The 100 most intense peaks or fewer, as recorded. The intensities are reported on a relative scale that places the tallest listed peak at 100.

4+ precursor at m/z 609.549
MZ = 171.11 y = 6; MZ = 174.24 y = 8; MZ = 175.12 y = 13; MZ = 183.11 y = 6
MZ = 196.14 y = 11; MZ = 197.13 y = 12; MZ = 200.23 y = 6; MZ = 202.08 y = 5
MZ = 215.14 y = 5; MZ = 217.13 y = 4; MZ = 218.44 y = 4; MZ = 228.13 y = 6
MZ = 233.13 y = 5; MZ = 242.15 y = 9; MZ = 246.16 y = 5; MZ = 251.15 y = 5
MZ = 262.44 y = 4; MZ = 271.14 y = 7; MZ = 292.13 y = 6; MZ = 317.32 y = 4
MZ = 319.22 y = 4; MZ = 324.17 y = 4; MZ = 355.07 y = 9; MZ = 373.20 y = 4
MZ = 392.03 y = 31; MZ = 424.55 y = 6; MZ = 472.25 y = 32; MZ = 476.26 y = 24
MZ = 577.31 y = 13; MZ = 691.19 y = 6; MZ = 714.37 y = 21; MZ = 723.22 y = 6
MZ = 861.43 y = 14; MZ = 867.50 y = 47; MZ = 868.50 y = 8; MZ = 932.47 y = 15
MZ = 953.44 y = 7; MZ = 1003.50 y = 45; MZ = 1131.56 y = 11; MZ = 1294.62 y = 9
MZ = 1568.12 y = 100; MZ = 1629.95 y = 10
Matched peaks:
y1 +R 175.12
y4 +PGF 476.26
y5 +T 577.31
y6 +H 714.37
y7 +F 861.43
y8 +A 932.47
y9 +A 1003.50
y10 +Q 1131.56
y11 +Y 1294.62
b3 +GVN 271.14
b11-H2O 953.44
internal GAV 228.13
internal ALG 242.15
First choice: GVNSDDAAALGAVYQAAFHTPGFR [probable]
Modifications: none
Monoisotopic mass: 2434.1666 Da
Share of listed intensity explained: 35%
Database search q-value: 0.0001
Neutral mass: 2434.167 Da
Order not fixed by the main ion series: G1-N3, S4-V13, P21-F23

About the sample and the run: Sample from Schistosoma mansoni. Sample conditions: material: esophageal fragment; time: adult, 45 days after mouse infection. Protease used: trypsin.